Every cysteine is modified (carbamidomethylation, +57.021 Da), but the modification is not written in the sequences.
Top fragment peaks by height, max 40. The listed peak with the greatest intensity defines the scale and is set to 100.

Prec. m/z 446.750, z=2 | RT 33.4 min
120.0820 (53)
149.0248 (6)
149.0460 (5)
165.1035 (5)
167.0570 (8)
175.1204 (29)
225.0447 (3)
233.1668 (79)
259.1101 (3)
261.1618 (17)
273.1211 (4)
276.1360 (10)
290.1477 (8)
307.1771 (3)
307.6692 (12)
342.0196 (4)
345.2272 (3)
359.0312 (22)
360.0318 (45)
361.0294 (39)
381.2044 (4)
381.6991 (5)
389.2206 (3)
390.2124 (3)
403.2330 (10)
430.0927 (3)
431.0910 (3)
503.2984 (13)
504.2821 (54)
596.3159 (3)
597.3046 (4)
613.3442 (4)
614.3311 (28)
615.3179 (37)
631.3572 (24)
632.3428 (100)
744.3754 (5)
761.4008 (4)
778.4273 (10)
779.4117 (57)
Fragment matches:
m/z 120.0820: immonium F
m/z 175.1204: y1
m/z 233.1668: a2
m/z 261.1618: b2
m/z 273.1211: y2-NH3
m/z 276.1360: int. FQ
m/z 290.1477: y2
m/z 307.6692: y5-H2O^2
m/z 381.2044: y6-H2O^2
m/z 381.6991: y6-NH3^2
m/z 389.2206: b3
m/z 390.2124: y6^2
m/z 403.2330: y3
m/z 504.2821: y4
m/z 614.3311: y5-H2O
m/z 615.3179: y5-NH3
m/z 632.3428: y5
m/z 761.4008: y6-H2O
m/z 779.4117: y6
Sequence: IFQTLN(deam)R
Match probability: 99%
Other candidates: none
Mods: deamidation on N6
Elemental formula: C40H65N11O12
Intensity explained: 70%
Cleavages seen: 6 of 6
Protein: Ubiquitin-associated domain-containing protein 1 (UBAC1, Q9BSL1)
Organism: Homo sapiens

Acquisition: Sample species: Homo sapiens. The proteins underwent trypsin digestion. The data were collected using HCD fragmentation.